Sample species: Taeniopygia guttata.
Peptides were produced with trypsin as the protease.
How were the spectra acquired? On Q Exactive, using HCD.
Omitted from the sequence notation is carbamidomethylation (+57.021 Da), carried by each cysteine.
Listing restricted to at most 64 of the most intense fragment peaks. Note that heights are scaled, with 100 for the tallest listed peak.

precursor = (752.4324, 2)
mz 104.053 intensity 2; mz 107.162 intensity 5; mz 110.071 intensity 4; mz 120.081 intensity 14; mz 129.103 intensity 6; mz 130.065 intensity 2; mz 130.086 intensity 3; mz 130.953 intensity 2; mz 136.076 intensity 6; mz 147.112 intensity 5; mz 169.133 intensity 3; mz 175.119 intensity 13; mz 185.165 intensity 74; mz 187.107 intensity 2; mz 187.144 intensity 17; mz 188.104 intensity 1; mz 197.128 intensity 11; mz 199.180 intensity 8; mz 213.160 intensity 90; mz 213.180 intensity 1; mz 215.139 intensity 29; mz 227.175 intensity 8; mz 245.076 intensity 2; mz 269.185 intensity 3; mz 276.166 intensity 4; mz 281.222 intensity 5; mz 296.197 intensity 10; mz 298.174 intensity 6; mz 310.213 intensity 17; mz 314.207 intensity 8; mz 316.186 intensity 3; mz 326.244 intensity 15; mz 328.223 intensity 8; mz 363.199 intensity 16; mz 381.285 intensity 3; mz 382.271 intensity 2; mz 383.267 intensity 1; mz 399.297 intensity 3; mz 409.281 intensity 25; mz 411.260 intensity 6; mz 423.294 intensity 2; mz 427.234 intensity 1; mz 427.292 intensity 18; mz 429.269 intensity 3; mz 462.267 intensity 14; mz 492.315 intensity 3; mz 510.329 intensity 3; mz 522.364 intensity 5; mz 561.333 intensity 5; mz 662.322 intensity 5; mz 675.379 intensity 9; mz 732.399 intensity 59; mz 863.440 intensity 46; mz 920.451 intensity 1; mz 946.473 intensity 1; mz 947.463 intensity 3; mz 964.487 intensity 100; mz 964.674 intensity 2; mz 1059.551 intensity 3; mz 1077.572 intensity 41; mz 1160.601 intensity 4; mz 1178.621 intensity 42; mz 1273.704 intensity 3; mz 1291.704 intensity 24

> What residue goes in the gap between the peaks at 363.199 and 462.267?
It works out to 99.068, which fits valine (V) (residue mass 99.068).

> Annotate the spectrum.
y1 +R (175.119) | y2 +T (276.166) | y3 +S (363.199) | y4 +V (462.267) | y5 +V (561.333) | y6 +N (675.379) | y7 +G (732.399) | y8 +M (863.440) | y9 +T (964.487) | y10 +L (1077.572) | y11 +T (1178.621) | y12 +L (1291.704) | b2 +LV (213.160) | b3 +L (326.244) | b4 +T (427.292) | y9-H2O (946.473) | y9-NH3 (947.463) | y11-H2O (1160.601) | y12-H2O (1273.704) | b4-H2O (409.281) | b5-H2O (522.364) | a2 (185.165) | a4 (399.297) | int(VS) (187.107) | int(LT-CO) (187.144) | int(LT-H2O) (197.128) | int(LT) (215.139) | int(VLT-H2O) (296.197) | int(TLT-H2O) (298.174) | int(LTL-H2O) (310.213) | int(VLT) (314.207) | int(TLT) (316.186) | int(LTL) (328.223) | int(LTLT) (429.269) | imm M (104.053)

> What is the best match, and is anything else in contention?
LVLTLTMGNVVSTR
Estimated confidence: confident, 99%
Lower-ranked matches: n/a

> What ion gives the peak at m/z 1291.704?
The peak at m/z 1291.704 belongs to y12, i.e. the last 12 residues (LTLTMGNVVSTR), charge 1+.